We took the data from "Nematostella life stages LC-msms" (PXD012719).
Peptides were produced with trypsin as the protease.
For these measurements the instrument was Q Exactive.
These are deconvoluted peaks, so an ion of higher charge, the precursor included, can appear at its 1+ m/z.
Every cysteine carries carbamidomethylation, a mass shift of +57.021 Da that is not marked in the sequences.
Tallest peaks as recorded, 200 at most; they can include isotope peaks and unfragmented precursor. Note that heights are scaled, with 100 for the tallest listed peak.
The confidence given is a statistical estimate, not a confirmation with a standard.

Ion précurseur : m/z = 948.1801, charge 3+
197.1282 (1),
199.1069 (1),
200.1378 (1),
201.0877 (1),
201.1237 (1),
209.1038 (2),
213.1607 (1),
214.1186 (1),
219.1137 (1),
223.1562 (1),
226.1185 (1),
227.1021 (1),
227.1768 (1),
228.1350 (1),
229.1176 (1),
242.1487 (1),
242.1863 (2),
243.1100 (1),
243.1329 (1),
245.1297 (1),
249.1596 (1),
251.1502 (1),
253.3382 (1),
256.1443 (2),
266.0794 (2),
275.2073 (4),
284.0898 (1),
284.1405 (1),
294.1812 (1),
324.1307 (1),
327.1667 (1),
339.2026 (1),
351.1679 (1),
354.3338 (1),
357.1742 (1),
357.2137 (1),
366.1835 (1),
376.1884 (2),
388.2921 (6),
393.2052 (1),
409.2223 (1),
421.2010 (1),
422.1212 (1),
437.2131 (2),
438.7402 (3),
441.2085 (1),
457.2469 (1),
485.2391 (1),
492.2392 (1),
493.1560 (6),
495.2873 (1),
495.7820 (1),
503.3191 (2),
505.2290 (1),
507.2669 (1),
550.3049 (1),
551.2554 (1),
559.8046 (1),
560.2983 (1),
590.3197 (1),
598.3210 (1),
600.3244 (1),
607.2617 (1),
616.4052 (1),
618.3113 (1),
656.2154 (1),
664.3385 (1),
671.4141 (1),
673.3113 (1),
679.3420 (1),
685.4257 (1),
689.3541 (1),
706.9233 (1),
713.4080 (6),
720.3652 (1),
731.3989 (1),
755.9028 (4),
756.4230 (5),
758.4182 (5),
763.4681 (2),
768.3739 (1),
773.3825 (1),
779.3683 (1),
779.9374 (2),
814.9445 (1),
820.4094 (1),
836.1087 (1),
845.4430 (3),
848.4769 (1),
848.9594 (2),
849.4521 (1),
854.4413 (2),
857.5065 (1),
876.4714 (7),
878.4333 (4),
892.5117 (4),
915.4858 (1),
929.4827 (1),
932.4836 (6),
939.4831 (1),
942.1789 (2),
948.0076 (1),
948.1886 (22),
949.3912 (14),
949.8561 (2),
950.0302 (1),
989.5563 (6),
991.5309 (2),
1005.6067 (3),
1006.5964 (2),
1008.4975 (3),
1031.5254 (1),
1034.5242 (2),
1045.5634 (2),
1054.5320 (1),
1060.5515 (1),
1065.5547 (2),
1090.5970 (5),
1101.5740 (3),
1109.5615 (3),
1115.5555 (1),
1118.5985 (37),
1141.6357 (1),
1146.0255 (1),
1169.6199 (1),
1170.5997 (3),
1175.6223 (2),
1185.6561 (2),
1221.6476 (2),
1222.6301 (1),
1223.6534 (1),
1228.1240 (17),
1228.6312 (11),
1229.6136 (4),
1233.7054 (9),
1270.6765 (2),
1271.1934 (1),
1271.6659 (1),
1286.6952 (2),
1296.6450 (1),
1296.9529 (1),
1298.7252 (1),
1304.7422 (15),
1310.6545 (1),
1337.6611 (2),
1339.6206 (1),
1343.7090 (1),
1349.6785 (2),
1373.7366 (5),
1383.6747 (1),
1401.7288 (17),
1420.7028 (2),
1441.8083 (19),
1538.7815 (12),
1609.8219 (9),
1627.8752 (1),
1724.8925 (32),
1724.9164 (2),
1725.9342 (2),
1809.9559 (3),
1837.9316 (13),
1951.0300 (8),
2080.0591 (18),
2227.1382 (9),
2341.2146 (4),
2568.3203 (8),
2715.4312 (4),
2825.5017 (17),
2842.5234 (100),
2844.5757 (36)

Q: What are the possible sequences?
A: RPGAFAIYLEPWHADILEFLDLKK (99%)

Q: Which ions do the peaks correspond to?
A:
parent	2842.52
b10	1118.60
y12	1441.81
b18	2080.06
b12	1401.73
b21^2	1228.12
y11	1304.74
b16	1837.93
b13	1538.78
b21^2 iso1	1228.63
b14	1609.82
b19	2227.14
y10	1233.71
b17	1951.03
b22	2568.32
b8	876.47
b7	713.41
y3	388.29
b9	989.56
a12	1373.74
a10	1090.60
y2	275.21
y7	892.51
b10-NH3	1101.57
b8^2	438.74
y8	1005.61
b20^2	1170.60
y14 iso1	1725.93
y14	1724.92
int LK	242.19
y17^2	1065.55
y4	503.32
y6	763.47
int FLD	376.19
b5-H2O^2	256.14
int HA	209.10
parent-H2O^3	942.18
int HADI	437.21
b10^2	559.80
int DI-CO	201.12
int PW	284.14
y13	1627.88
int PGA	226.12
int DLK	357.21
b9^2	495.29
y23^2	1343.71
int PWHAD	607.26
b6	600.32
b18-H2O^2	1031.53
int DI	229.12
int LE	243.13
y5	616.41
a8	848.48
int EFLD	505.23
int HAD	324.13
int EP	227.10
int EP-CO	199.11
int IL	227.18
int AF	219.11

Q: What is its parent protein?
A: Ribonucleoside-diphosphate reductase (NEMVEDRAFT_v1g158066, A7RFW8), residues 303 to 326.

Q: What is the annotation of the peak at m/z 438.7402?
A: The peak at m/z 438.7402 is assigned to b8^2, which represents the first 8 residues (RPGAFAIY), charge 2+.

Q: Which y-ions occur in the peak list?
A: y2, y3, y4, y5, y6, y7, y8, y10, y11, y12, y13, y14, y17 and y23.